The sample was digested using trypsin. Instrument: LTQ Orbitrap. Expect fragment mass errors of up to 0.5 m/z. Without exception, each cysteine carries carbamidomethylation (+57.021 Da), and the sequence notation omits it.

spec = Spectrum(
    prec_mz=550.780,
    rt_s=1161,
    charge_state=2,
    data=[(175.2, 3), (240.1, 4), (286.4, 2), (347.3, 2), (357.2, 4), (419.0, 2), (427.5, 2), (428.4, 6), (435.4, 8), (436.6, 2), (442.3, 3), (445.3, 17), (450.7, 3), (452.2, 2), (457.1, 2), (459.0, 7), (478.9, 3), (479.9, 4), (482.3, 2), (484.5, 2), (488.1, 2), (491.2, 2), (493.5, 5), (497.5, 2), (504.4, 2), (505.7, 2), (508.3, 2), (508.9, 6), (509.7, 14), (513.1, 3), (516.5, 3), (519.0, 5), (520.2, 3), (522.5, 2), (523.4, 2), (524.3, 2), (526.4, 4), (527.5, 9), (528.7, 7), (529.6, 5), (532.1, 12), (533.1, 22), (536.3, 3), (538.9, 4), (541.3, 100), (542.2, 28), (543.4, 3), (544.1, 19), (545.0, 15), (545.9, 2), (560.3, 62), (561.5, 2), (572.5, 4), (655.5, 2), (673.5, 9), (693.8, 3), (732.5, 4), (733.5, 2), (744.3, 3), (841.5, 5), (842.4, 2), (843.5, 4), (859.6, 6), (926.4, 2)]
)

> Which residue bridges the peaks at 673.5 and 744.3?
The step is 70.8; alanine (A) has residue mass 71.0 and matches it.

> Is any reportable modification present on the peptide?
Negative.

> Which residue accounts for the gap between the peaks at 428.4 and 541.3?
The spacing comes out at 112.9. That corresponds to leucine or isoleucine (L/I), residue mass 113.1.

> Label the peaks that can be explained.
175.2	y1
357.2	b4
428.4	b5
445.3	y3-H2O
523.4	b6-H2O
541.3	b6
560.3	y4
561.5	y4 iso1
673.5	y5
744.3	y6
841.5	y7-H2O
842.4	y7-H2O iso1
859.6	y7
926.4	b9

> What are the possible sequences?
AAVDAIPQCR
Certainty: 0.99
Lower-ranked matches: n/a

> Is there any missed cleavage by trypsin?
Missed sites: 0.